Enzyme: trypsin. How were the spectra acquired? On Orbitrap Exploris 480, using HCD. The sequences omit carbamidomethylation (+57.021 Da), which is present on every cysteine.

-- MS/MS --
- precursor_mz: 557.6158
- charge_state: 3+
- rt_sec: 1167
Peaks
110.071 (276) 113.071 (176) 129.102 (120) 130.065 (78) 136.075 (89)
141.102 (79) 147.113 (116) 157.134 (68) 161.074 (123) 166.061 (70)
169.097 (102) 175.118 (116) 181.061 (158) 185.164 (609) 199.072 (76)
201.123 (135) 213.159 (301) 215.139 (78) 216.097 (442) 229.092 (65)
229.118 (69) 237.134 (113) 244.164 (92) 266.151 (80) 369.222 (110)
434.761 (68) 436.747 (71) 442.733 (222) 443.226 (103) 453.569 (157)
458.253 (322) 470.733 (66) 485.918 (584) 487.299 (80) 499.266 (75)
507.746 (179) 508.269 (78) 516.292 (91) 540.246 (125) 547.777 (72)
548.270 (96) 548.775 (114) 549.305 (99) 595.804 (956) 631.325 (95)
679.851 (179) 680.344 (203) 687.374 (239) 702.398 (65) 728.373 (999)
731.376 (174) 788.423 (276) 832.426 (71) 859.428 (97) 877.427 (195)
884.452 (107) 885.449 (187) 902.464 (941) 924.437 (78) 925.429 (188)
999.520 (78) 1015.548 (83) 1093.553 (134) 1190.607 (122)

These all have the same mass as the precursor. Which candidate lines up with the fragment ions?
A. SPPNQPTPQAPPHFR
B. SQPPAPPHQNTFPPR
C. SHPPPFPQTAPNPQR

Answer: B, SQPPAPPHQNTFPPR. Count the b and y ions that match: 1 for A, 13 for B and 1 for C.

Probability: 99%
Assignments: immonium H 110.071, y1 175.118, b2-NH3 199.072, b2 216.097, internal PPA 266.151, y3 369.222, internal TFPP 443.226, y12+++ 453.569, b9++ 470.733, y13+++ 485.918, y4-NH3 499.266, y4 516.292, y10++ 595.804, y11++ 631.325, y12++ 679.851, y13++ 728.373, y6 731.376, y7 859.428, y9 1093.553, y10 1190.607